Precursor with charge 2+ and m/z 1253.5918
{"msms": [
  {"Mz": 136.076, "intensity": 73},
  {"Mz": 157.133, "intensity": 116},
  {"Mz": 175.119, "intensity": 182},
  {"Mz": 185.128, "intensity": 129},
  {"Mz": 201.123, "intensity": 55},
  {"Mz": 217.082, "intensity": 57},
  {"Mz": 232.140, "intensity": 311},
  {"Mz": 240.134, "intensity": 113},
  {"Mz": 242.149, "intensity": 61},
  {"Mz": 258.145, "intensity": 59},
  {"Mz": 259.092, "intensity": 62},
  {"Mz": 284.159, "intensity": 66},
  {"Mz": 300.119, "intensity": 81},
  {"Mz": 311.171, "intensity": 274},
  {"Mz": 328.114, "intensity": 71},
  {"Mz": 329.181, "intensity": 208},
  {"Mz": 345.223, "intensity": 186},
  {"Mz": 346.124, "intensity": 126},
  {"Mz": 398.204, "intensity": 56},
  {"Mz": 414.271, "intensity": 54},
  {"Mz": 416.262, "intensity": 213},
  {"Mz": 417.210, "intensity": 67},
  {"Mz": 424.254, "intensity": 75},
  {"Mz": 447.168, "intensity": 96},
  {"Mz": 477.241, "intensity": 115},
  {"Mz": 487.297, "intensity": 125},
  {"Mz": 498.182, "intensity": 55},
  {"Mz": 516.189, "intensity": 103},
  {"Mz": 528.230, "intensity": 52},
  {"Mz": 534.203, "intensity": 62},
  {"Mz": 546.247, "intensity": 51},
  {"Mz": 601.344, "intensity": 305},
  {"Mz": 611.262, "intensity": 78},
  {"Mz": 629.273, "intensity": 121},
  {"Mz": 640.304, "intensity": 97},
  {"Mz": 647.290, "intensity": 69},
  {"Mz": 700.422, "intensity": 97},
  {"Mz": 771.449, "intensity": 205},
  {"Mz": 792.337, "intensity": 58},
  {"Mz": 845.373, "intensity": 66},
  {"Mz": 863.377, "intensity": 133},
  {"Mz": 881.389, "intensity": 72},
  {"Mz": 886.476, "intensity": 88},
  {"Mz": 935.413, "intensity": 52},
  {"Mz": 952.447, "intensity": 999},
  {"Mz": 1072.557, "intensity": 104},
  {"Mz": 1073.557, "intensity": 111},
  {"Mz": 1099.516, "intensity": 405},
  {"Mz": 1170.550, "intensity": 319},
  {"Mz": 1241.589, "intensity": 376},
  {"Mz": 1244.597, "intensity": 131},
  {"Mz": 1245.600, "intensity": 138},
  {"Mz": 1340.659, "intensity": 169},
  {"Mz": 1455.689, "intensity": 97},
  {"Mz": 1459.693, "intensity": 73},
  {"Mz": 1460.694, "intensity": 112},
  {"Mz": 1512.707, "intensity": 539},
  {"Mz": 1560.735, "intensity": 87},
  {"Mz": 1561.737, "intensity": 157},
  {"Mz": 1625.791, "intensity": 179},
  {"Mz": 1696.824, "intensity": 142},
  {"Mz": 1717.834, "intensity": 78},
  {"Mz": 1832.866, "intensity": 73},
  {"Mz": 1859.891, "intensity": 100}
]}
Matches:
* TSEESIYAIGDVAAFPSQYGGTSR (very high, 99%)
Modifications: none | Molecular formula: C109H164N28O40 | Mass error: +1.2 ppm | Bond coverage: 15 of 23 | Protein match: monodehydroascorbate reductase (NADH) (PCOR1329_LOCUS40689, A0ABN9TPG0) | Position in protein: 342-365 | Observed mass: 2505.169 Da
Assignments:
m/z 136.076: imm Y
m/z 157.133: internal AI-CO
m/z 175.119: y1
m/z 185.128: internal AI
m/z 201.123: internal SI
m/z 217.082: internal SE
m/z 242.149: internal AIG
m/z 259.092: internal EE
m/z 300.119: b3-H2O
m/z 328.114: internal SEE-H2O
m/z 346.124: internal SEE
m/z 447.168: b4
m/z 477.241: y5
m/z 516.189: b5-H2O
m/z 534.203: b5
m/z 629.273: b6-H2O
m/z 640.304: y6
m/z 647.290: b6
m/z 792.337: b7-H2O
m/z 863.377: b8-H2O
m/z 881.389: b8
m/z 935.413: y9-NH3
m/z 952.447: y9
m/z 1099.516: y10
m/z 1170.550: y11
m/z 1241.589: y12
m/z 1340.659: y13
m/z 1455.689: y14
m/z 1512.707: y15
m/z 1625.791: y16
m/z 1696.824: y17
m/z 1859.891: y18

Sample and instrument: This one is from Prorocentrum donghaiense. The sample: material: cells (field phytoplankton); setting: coastal sea, dinoflagellate bloom area; extract: tryptic peptides, high-pH reversed-phase fraction. Enzyme: trypsin. Instrument used: Q Exactive HF. Fragmentation used: HCD.